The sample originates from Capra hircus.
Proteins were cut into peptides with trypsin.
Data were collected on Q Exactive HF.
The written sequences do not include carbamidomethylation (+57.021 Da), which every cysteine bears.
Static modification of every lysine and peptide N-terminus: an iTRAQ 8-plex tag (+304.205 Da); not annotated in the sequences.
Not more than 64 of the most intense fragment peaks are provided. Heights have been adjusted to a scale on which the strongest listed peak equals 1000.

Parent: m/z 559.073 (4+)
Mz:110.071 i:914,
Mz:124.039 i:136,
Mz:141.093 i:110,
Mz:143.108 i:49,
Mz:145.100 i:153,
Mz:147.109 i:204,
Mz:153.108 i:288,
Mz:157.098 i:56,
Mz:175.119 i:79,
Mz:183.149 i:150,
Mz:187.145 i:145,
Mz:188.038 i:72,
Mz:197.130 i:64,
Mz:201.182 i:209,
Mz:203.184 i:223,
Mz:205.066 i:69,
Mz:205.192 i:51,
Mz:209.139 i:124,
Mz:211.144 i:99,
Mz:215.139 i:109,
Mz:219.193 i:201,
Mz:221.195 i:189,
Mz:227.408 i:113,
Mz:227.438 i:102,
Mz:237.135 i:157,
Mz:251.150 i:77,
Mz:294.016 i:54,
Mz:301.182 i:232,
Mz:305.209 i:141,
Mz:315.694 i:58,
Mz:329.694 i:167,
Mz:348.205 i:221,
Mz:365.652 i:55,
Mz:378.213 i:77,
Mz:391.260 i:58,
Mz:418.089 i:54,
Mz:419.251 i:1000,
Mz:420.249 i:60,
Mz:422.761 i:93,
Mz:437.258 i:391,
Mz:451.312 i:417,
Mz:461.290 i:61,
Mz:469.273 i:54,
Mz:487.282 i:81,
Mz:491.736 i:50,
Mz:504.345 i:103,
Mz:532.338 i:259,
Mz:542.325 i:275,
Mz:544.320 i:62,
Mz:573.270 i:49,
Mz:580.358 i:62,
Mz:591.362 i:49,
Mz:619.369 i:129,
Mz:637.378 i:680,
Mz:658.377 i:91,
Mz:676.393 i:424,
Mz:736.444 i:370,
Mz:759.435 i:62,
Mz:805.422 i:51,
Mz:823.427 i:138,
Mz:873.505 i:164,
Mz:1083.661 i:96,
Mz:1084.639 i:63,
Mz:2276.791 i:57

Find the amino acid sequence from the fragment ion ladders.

Precursor m/z 559.073, charge 4+, neutral mass 2232.263 Da.

Reading the y ions from the C-terminus, with water plus a proton (19.018) as the start:
y1 451.312: +432.294 = K(+304.21)
y2 580.358: +129.046 = E
y3 637.378: +57.020 = G
y4 736.444: +99.066 = V
y5 873.505: +137.061 = H
Last y ion to whole peptide (MH+): 1359.77 = a gap that this step does not resolve

The b series goes from the N-terminus, and its starting value is a proton (1.007):
b1 419.251: +418.244 = N with the terminal +304.21
b2 532.338: +113.087 = L/I
b3 619.369: +87.031 = S
b4 676.393: +57.024 = G
b5 823.427: +147.034 = M(+15.99)

Joining the ladders at b 823.427 and y 873.505: 537.35 = a gap that this step does not resolve

The steps fix NLSGM(+15.99)[537.35 Da]HVGEK, where a mass stands for residues that they leave open. Read L as L or I.

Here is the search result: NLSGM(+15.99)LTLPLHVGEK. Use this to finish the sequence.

537.35 Da is LTLPL, whose residues add up to 537.353.
The whole peptide comes to 2232.276 Da, against 2232.263 measured.

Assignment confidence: 99%
Annotation: 110.07 (immonium H) | 157.10 (internal VG) | 183.15 (internal LP-CO) | 187.15 (internal LT-CO) | 197.13 (internal LT-H2O) | 209.14 (internal HV-CO) | 211.14 (internal LP) | 215.14 (internal LT) | 237.14 (internal HV) | 251.15 (internal LH) | 305.21 (intact tag) | 391.26 (a1) | 419.25 (b1) | 437.26 (y5++) | 451.31 (y1) | 504.35 (a2) | 532.34 (b2) | 542.33 (y7++) | 580.36 (y2) | 619.37 (b3) | 637.38 (y3) | 658.38 (b4-H2O) | 676.39 (b4) | 736.44 (y4) | 805.42 (b5-H2O) | 823.43 (b5) | 873.51 (y5)